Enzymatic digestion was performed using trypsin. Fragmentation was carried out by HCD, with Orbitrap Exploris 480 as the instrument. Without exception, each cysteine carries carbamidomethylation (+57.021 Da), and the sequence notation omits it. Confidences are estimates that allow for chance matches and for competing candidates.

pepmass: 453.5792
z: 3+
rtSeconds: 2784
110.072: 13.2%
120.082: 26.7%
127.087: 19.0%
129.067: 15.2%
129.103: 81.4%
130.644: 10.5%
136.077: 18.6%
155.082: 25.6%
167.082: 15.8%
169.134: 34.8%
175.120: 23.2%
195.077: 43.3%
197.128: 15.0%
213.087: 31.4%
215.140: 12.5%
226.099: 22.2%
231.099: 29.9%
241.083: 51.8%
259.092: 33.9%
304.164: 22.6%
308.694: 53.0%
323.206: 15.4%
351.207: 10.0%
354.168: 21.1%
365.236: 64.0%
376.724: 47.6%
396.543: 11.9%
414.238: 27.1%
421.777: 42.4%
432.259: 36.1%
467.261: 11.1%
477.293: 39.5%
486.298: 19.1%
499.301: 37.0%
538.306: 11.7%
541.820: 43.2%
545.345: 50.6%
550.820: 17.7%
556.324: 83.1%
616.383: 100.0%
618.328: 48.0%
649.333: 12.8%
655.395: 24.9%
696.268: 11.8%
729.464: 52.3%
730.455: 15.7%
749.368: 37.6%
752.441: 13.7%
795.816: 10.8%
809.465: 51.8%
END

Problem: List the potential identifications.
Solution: EEEELLALKER
Est. probability: 0.99
Lower-ranked matches: -

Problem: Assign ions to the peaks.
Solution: 175.120 y(1); 231.099 a(2); 241.083 b(2)-H2O; 259.092 b(2); 304.164 y(2); 308.694 y(5)++; 365.236 y(6)++; 414.238 y(3)-H2O; 421.777 y(7)++; 432.259 y(3); 477.293 y(8)-H2O++; 486.298 y(8)++; 541.820 y(9)-H2O++; 545.345 y(4); 550.820 y(9)++; 616.383 y(5); 729.464 y(6)

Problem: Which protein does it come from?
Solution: Troponin T3, fast skeletal type (TNNT3, A0A803TZ27, Anolis carolinensis), residues 92 to 102; number of other genes with the same peptide: 1.

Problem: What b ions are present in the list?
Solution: b2.